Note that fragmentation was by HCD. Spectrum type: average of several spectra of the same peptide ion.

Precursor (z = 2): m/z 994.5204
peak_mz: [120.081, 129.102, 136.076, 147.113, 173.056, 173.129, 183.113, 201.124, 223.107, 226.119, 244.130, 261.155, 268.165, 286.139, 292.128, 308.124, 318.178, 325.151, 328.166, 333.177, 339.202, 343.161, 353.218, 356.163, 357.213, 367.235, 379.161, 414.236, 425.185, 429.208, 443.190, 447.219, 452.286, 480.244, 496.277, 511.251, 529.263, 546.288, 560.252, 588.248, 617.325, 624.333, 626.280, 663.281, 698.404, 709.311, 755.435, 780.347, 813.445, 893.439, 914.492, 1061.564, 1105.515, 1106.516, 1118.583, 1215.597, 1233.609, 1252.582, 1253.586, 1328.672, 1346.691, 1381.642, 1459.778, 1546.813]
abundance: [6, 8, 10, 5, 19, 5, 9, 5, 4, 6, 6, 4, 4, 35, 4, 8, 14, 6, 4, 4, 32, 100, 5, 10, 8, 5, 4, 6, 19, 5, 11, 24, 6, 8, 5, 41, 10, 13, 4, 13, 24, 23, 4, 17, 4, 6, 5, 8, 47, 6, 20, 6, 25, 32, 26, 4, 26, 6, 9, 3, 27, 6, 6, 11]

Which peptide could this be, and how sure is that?
[+43.0058]-ELGVSIIDGFTPVAVEGNK
Estimated confidence: 0.99

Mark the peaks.
147.113 = y_1 +K | 261.155 = y_2 +N | 318.178 = y_3 +G | 447.219 = y_4 +E | 546.288 = y_5 +V | 617.325 = y_6 +A | 813.445 = y_8 +PV | 914.492 = y_9 +T | 1061.564 = y_10 +F | 1118.583 = y_11 +G | 1233.609 = y_12 +D | 1346.691 = y_13 +I | 1459.778 = y_14 +I | 1546.813 = y_15 +S | 173.056 = b_1 +[+43.0058]-E | 286.139 = b_2 +L | 343.161 = b_3 +G | 529.263 = b_5 +VS | 755.435 = b_7 +II | 129.102 = y_1-H2O | 244.130 = y_2-NH3 | 429.208 = y_4-H2O | 1215.597 = y_12-H2O | 1328.672 = y_13-H2O | 325.151 = b_3-H2O | 511.251 = b_5-H2O | 624.333 = b_6-H2O | 173.129 = int. SI-CO | 183.113 = int. SI-H2O | 201.124 = int. SI | 268.165 = int. PVA | 357.213 = int. LGVS | 367.235 = int. PVAV | 496.277 = int. PVAVE | 120.081 = imm F

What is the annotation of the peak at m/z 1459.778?
The ion y_14 gives the peak at m/z 1459.778; it corresponds to the last 14 residues (IIDGFTPVAVEGNK), charge 1+.

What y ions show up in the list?
y1, y2, y3, y4, y5, y6, y8, y9, y10, y11, y12, y13, y14 and y15.

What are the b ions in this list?
b1, b2, b3, b5 and b7.

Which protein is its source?
NAD-dependent dihydropyrimidine dehydrogenase subunit PreT (preT, P76440), residues 303 to 321.